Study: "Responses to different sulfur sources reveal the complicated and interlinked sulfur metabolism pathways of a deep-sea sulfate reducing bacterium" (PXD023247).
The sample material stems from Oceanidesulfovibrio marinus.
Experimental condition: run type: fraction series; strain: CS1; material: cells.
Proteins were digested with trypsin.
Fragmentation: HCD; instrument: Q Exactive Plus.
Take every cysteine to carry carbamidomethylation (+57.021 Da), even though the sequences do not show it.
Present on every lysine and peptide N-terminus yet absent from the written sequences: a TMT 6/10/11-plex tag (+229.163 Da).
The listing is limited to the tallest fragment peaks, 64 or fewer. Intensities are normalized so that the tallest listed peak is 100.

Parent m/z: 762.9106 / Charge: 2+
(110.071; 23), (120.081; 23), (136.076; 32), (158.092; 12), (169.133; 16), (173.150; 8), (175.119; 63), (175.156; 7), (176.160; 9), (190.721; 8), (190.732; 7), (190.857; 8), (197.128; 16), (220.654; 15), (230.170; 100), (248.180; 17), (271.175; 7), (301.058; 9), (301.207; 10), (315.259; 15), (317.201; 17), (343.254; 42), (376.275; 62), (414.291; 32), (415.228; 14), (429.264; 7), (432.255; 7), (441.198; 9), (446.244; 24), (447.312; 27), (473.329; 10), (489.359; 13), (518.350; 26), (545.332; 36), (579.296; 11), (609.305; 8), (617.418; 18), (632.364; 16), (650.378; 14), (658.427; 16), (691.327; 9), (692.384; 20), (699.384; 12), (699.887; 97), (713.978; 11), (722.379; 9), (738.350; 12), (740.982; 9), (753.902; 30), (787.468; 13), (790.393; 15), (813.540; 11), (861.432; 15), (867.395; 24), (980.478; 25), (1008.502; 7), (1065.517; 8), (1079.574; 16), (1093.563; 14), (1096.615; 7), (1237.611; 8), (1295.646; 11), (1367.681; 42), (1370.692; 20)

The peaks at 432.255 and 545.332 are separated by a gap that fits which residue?
Between the peaks lies a gap of 113.077, matching leucine or isoleucine (L/I), for which the residue mass is 113.084.

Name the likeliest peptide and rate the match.
SEYEELLSGLR
Probability correct: 99%
Not ruled out: none found

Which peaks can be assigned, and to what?
230.170 is cleaved tag, 175.119 is y1, 545.332 is y5, 136.076 is immonium Y, 753.902 is prec-18^2, 980.478 is b6, 446.244 is b2, 867.395 is b5, 317.201 is b1, 658.427 is y6, 1079.574 is y9, 1093.563 is b7, 415.228 is y4-17, 787.468 is y7, 738.350 is b4, 158.092 is y1-17, 609.305 is b3, 1237.611 is b9, 271.175 is y2-17, 432.255 is y4